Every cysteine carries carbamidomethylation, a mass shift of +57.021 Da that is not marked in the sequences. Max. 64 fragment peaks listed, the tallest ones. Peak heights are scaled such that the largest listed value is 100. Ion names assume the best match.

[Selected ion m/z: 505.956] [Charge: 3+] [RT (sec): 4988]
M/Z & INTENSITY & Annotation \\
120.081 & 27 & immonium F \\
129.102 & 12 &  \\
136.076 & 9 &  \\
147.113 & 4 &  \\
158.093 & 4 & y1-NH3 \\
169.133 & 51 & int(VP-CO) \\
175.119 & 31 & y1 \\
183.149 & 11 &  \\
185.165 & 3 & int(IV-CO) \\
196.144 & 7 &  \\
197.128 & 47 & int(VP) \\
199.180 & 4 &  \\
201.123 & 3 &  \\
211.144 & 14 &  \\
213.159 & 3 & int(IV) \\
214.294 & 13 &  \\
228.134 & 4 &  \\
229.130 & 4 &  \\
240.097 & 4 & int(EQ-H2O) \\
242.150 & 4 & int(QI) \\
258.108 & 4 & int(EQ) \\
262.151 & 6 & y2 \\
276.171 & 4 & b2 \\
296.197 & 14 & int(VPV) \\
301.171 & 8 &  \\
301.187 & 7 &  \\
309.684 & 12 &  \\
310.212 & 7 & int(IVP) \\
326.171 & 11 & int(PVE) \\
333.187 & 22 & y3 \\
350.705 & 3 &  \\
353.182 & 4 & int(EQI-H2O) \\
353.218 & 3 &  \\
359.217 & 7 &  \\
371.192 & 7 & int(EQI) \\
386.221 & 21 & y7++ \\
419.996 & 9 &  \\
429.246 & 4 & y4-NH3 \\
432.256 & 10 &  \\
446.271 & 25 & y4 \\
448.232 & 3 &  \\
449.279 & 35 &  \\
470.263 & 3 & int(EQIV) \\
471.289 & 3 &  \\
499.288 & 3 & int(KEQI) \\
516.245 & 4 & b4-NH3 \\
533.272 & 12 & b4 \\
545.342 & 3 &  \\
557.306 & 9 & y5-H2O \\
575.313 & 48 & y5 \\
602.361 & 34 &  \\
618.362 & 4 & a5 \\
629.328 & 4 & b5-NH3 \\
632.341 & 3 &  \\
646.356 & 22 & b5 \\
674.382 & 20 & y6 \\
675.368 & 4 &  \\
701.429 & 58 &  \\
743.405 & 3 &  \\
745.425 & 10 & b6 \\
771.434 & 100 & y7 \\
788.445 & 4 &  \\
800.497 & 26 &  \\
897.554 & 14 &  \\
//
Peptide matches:
1. FKEQIVPVEIASR, confident
PTMs: none
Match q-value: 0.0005
Stretches of unproven order: F1-K2, E3-Q4

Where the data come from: Proteins were digested with trypsin. MS used: Q Exactive HF.